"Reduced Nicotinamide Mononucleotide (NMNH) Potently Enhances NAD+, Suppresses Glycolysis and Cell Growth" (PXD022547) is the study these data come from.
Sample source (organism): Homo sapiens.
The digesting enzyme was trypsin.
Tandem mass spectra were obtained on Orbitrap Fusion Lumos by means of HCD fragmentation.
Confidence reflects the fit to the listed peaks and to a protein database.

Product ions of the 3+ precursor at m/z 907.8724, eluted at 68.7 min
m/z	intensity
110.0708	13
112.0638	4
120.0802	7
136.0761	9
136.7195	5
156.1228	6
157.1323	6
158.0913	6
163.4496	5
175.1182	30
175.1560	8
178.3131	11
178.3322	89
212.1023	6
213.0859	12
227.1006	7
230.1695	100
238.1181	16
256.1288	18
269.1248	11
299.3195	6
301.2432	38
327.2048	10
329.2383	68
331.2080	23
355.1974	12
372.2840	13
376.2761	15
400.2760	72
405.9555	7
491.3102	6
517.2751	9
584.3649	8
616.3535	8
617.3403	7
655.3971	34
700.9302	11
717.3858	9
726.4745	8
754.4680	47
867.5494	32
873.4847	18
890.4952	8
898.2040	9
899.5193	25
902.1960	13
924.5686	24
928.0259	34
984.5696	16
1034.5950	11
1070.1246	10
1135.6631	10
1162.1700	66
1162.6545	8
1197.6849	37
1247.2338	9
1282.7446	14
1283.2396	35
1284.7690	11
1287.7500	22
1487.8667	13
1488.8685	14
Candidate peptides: {"(+229.16)-VAPSAVLGPNVSIGK(+229.16)GVTVGEGVR": 0.99}
Molecular formula: C115[13C]8H211N31[15N]2O35 | Precursor mass error: -0.0 ppm | Explained intensity: 62% | Protein match: Mannose-1-phosphate guanylyltransferase regulatory subunit alpha (GMPPA, Q96IJ6) | Protein positions: 295-318 | Species: Homo sapiens | Residues the ladder does not order: P3-S4, P9-N10, G14-K15, G16-V17, T18-V19, G20-E21, G22-V23
Peak labels: y1-NH3 158.0913; y1 175.1182; int PN 212.1023; whole tag 230.1695; int APS-H2O 238.1181; int APS 256.1288; int GPN 269.1248; a1 301.2432; b1 329.2383; y3 331.2080; int PSAV 355.1974; a2 372.2840; b2 400.2760; y5 517.2751; b4 584.3649; b5 655.3971; y12²⁺ 700.9302; y7 717.3858; a6 726.4745; b6 754.4680; b7 867.5494; y9 873.4847; y16²⁺ 899.5193; precursor-NH3³⁺ 902.1960; b8 924.5686; y17²⁺ 928.0259; y18²⁺ 984.5696; b10 1135.6631; y11 1287.7500; y13 1487.8667; y13 13C 1488.8685